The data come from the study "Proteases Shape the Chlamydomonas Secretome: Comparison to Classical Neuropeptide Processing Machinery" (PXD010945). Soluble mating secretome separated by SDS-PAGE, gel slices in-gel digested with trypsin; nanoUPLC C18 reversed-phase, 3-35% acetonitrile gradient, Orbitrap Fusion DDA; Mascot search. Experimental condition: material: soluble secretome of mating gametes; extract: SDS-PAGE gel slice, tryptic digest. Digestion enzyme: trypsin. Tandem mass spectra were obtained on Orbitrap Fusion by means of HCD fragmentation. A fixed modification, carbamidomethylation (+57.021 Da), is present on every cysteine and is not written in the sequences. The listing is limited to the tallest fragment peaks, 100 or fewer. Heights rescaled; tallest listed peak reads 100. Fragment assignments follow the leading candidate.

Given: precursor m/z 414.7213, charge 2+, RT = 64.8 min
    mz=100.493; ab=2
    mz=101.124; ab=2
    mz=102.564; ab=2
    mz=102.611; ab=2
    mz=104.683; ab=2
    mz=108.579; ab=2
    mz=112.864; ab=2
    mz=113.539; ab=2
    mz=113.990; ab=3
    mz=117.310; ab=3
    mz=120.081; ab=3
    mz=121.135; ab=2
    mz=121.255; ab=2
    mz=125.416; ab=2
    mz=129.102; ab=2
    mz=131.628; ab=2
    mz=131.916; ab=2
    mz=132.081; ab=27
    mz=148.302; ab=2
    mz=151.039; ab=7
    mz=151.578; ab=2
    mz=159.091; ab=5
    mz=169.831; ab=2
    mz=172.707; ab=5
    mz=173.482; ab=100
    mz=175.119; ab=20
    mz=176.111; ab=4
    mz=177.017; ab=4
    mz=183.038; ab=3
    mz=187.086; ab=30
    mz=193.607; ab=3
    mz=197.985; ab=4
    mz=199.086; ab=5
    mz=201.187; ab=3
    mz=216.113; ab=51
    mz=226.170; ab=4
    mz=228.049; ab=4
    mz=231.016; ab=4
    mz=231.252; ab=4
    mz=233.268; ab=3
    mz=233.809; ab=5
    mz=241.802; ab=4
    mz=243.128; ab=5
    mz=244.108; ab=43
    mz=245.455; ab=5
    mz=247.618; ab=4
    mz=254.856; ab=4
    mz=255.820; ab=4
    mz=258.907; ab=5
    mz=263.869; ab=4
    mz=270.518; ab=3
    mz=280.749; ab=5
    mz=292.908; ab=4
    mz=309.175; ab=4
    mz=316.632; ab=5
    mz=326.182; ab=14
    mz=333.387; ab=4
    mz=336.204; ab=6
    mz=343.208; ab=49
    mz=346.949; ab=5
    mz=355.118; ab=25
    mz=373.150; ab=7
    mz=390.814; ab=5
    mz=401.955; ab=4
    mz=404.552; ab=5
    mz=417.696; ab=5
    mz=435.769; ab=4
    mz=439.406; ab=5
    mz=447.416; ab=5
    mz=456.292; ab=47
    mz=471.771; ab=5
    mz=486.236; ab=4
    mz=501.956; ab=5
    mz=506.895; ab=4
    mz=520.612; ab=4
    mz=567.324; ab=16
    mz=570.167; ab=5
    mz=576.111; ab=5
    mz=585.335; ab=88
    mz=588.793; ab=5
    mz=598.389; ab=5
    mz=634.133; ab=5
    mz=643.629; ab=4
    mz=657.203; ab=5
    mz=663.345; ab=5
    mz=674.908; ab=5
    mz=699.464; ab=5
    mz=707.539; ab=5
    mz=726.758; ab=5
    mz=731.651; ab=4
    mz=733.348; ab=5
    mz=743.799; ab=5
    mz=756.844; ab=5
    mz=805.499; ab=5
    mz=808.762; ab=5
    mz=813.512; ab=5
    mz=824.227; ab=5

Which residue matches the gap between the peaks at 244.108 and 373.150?
The match is glutamate (E): gap 129.042, residue mass 129.043.

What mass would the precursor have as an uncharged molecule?
Applying (m/z − 1.00728) × 2 yields 827.428 Da.

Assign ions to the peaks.
159.091,imm(W)
175.119,y1
216.113,a2
244.108,b2
326.182,y3-NH3
343.208,y3
373.150,b3
456.292,y4
486.236,b4
567.324,y5-H2O
585.335,y5

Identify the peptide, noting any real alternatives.
GWELPAR
Confidence in the match: 0.85
Next best: anything else, probability 0.15